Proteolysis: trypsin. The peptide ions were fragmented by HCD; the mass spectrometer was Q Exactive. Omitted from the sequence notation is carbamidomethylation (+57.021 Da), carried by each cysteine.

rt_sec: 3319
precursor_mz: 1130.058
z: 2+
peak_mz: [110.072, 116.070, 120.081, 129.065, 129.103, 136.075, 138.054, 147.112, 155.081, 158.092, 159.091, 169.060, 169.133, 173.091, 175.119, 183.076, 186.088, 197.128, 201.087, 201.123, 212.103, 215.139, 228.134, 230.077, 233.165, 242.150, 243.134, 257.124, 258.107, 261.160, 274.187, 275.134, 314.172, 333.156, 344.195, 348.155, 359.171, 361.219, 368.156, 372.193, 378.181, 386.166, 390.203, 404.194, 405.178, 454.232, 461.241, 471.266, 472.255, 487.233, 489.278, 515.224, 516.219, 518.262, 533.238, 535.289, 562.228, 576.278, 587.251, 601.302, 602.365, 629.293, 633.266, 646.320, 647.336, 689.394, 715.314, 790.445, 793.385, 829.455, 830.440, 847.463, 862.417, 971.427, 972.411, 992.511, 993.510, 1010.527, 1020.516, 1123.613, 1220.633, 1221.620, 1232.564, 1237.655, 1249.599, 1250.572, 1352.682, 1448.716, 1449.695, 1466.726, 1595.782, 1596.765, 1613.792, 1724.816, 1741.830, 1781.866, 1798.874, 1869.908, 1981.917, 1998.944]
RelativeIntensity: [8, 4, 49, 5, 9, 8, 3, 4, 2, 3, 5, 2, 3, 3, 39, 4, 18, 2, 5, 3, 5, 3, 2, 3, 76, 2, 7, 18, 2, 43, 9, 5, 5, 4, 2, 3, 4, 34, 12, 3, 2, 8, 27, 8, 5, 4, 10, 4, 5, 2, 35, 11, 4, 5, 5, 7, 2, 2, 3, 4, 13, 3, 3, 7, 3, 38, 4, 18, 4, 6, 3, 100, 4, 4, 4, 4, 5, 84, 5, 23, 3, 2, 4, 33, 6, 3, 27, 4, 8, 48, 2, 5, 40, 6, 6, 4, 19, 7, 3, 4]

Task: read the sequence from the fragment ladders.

Precursor at m/z 1130.058 and 2+, hence neutral mass 2258.101 Da.

y series | from C-terminus | start H2O + H+ (19.018):
y1 175.119: +156.101 = R
y2 274.187: +99.068 = V
y3 361.219: +87.032 = S
y4 489.278: +128.059 = Q
y5 602.365: +113.087 = L/I
y6 689.394: +87.029 = S
y7 790.445: +101.051 = T
y8 847.463: +57.018 = G
y9 1010.527: +163.064 = Y
y10 1123.613: +113.086 = L/I
y11 1237.655: +114.042 = N
y12 1352.682: +115.027 = D
y13 1466.726: +114.044 = N
y14 1613.792: +147.066 = F
y16 1798.874: +185.082 = a gap (could be A + N, or G + Q, in either order)
y17 1869.908: +71.034 = A
y18 1998.944: +129.036 = E
Beyond the last y ion, up to the whole peptide (MH+): 260.16 = a gap (could be F + L/I, in either order)

b series, N-terminal residue first, counted from a proton (1.007):
b2 261.160: +260.153 = a gap (could be F + L/I, in either order)
b3 390.203: +129.043 = E
b4 461.241: +71.038 = A
b5 518.262: +57.021 = G
b6 646.320: +128.058 = Q
b7 793.385: +147.065 = F

Sequence with mass gaps: [260.153]EAGQFNDNLYGTSLQSVR. Leu and Ile weigh the same, so both are written L.

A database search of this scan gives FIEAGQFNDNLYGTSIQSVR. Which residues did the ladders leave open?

260.153 = FI (calculated 260.152)
Total: 2258.097 Da calculated, 2258.101 Da from the precursor.

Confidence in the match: very high, 99%
Ion assignments: [(120.081, "immonium F"), (129.065, "int(AG)"), (136.075, "immonium Y"), (158.092, "y1-NH3"), (173.091, "int(EA-CO)"), (175.119, "y1"), (183.076, "int(EA-H2O)"), (186.088, "int(GQ)"), (201.087, "int(EA)"), (201.123, "int(SI)"), (215.139, "int(IE-CO)"), (228.134, "int(NL)"), (230.077, "int(ND)"), (233.165, "a2"), (242.150, "int(IQ)"), (243.134, "int(IE)"), (257.124, "int(AGQ)"), (258.107, "int(EAG)"), (261.160, "b2"), (274.187, "y2"), (314.172, "int(IEA)"), (333.156, "int(GQF)"), (344.195, "y3-NH3"), (361.219, "y3"), (372.193, "b3-H2O"), (386.166, "int(EAGQ)"), (390.203, "b3"), (404.194, "int(AGQF)"), (461.241, "b4"), (471.266, "y4-H2O"), (472.255, "y4-NH3"), (489.278, "y4"), (518.262, "b5"), (602.365, "y5"), (629.293, "b6-NH3"), (646.320, "b6"), (689.394, "y6"), (790.445, "y7"), (793.385, "b7"), (829.455, "y8-H2O"), (830.440, "y8-NH3"), (847.463, "y8"), (862.417, "y15-H2O^2"), (992.511, "y9-H2O"), (993.510, "y9-NH3"), (1010.527, "y9"), (1123.613, "y10"), (1220.633, "y11-NH3"), (1232.564, "b11-NH3"), (1237.655, "y11"), (1352.682, "y12"), (1448.716, "y13-H2O"), (1449.695, "y13-NH3"), (1466.726, "y13"), (1595.782, "y14-H2O"), (1596.765, "y14-NH3"), (1613.792, "y14"), (1724.816, "y15-NH3"), (1798.874, "y16"), (1869.908, "y17"), (1981.917, "y18-NH3"), (1998.944, "y18")]